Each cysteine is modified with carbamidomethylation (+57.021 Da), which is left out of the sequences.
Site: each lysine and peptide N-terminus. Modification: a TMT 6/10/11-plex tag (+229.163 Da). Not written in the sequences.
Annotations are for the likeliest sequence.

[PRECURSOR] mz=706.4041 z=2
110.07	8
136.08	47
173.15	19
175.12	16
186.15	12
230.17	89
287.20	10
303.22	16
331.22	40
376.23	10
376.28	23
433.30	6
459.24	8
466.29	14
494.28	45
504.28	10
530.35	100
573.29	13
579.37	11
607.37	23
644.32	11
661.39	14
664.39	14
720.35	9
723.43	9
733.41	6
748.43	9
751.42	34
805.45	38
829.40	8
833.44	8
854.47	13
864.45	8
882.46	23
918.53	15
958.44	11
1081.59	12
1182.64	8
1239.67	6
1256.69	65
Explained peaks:
| m/z | ion |
|---|---|
| 376.28 | y1 +K |
| 433.30 | y2 +G |
| 530.35 | y3 +P |
| 661.39 | y4 +M |
| 748.43 | y5 +S |
| 805.45 | y6 +G |
| 918.53 | y7 +I |
| 1081.59 | y8 +Y |
| 331.22 | b1 +T |
| 494.28 | b2 +Y |
| 607.37 | b3 +I |
| 664.39 | b4 +G |
| 751.42 | b5 +S |
| 882.46 | b6 +M |
| 733.41 | b5-H2O |
| 864.45 | b6-H2O |
| 303.22 | a1 |
| 466.29 | a2 |
| 579.37 | a3 |
| 723.43 | a5 |
| 854.47 | a6 |
| 136.08 | Imm-Y |
| 230.17 | whole tag |
Plausible peptides:
* TYIGSMPGK, 99%
PTMs: only the fixed ones
Elemental formula: C58[13C]8H108N12[15N]2O17S
Calculated monoisotopic mass: 1410.7947 Da
Bond coverage: 8 of 8
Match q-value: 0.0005
From protein: Lon protease (lon, Q0KBK2)
Precursor neutral mass: 1410.794 Da
Order not shown by the fragments: none

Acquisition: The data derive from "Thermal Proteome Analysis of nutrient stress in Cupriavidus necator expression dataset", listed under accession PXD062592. Material from Cupriavidus necator H16 was analysed. Sample conditions: strain: H16; material: cells. Digestion: trypsin. The instrument used was Q Exactive. Processing: isotope clusters collapsed and converted to charge 1; other peaks left as measured.